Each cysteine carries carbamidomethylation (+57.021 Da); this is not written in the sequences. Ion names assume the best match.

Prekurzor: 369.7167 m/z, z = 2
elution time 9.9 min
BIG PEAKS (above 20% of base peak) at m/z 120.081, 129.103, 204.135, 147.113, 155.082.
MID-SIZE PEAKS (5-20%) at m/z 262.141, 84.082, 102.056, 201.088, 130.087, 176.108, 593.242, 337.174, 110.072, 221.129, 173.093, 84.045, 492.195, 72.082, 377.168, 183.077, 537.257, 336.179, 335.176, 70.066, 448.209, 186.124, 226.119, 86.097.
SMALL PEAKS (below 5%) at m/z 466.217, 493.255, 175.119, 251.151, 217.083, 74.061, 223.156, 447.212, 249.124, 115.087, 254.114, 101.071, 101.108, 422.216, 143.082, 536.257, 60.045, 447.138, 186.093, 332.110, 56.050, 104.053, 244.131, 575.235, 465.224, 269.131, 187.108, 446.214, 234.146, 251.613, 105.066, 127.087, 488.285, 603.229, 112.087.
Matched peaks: immonium V at 72.082; immonium K-NH3 at 84.082; immonium L/I at 86.097; immonium K at 101.108; immonium H at 110.072; y1-H2O at 129.103; y1-NH3 at 130.087; y1 at 147.113; a2 at 223.156; b2 at 251.151; b4 at 422.216; y5 at 488.285; b5 at 493.255
Proposed peptides: {"HLGNAVK": "high, 95%"}
Precursor mass error: +0.6 ppm
Intensity explained: 24%
Protein match: tRNA (guanine(27)-N(2))-dimethyltransferase (TRMT1L, Q7Z2T5)
Protein's organism: Homo sapiens
Neutral mass: 737.419 Da
Order taken from the database: H1-L2, G3-N4

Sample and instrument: The sample material stems from Homo sapiens. Sample details: time: 7 h; method: label-free. Protease used: trypsin. The fragmentation method was HCD.